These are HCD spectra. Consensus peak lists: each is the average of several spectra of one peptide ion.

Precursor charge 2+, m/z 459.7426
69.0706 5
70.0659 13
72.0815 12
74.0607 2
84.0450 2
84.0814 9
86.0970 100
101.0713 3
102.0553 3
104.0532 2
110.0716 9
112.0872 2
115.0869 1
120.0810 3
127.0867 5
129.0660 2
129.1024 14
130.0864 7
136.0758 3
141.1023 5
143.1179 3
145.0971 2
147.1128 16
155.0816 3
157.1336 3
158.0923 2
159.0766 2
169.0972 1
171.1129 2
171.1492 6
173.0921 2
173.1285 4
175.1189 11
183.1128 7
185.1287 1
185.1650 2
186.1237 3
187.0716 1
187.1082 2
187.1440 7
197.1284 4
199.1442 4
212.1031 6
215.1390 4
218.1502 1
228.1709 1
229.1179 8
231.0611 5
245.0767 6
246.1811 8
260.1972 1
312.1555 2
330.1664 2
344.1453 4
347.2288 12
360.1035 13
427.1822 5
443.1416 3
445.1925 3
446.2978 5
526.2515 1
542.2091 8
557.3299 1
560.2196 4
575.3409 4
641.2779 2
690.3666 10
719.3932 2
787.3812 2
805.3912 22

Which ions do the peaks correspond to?
147.1128 y1; 246.1811 y2; 347.2288 y3; 446.2978 y4; 575.3409 y5; 690.3666 y6; 805.3912 y7; 229.1179 b2; 344.1453 b3; 129.1024 y1-H2O; 130.0864 y1-NH3; 228.1709 y2-H2O; 215.1390 y4-NH3++; 557.3299 y5-H2O; 787.3812 y7-H2O; 231.0611 internal DD; 245.0767 internal DE; 312.1555 internal EVT-H2O; 330.1664 internal EVT; 360.1035 internal DDE; 445.1925 internal DEVT; 72.0815 V immonium; 74.0607 T immonium; 84.0450 E-H2O immonium; 84.0814 K-NH3 immonium; 86.0970 L/I immonium; 102.0553 E immonium

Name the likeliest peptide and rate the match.
IDDEVTVK 0.99

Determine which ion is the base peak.
m/z 86.0970 is L/I immonium: the immonium ion of leucine or isoleucine.

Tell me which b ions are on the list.
b2 and b3.

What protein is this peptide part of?
LexA repressor (lexA, P0A7C2), residues 149 to 156.

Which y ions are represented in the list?
y1, y2, y3, y4, y5, y6 and y7.